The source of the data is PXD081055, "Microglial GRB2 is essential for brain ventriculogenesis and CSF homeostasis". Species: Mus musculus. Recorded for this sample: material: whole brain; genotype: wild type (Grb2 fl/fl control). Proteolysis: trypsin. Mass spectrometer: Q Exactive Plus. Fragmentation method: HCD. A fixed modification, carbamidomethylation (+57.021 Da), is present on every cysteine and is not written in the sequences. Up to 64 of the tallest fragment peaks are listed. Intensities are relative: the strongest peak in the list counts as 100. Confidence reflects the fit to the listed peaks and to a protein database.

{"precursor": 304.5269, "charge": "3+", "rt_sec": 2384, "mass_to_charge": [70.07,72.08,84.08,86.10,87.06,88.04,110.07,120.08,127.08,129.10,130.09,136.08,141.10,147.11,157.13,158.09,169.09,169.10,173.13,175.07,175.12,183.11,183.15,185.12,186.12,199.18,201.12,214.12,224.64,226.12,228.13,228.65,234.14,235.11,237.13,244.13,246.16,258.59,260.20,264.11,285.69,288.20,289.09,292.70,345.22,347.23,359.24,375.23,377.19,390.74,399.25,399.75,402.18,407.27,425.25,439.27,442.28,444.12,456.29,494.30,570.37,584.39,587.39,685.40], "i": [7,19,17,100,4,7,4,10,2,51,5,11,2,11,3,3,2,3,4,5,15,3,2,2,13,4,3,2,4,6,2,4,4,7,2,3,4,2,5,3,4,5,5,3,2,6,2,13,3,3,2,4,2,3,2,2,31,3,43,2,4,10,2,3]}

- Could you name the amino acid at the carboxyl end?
  Arginine [R].

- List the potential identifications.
  LLDKPGLR
Posterior probability: 99%
Other contenders: none

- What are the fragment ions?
  70.07  imm. P
84.08  imm. K-NH3
86.10  imm. L/I
88.04  imm. D
158.09  y1-NH3
175.12  y1
199.18  a2
285.69  y5++
288.20  y2
345.22  y3
390.74  y7-H2O++
399.75  y7++
425.25  y4-NH3
442.28  y4
570.37  y5
685.40  y6

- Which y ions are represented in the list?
  y1, y2, y3, y4, y5, y6 and y7.

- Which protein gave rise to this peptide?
  1,5-anhydro-D-fructose reductase (Akr1e2, Q9DCT1), residues 161 to 168 (other genes whose proteins hold it: 1).

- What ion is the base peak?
  At m/z 86.10 the ion is imm. L/I, which denotes the immonium ion of leucine or isoleucine.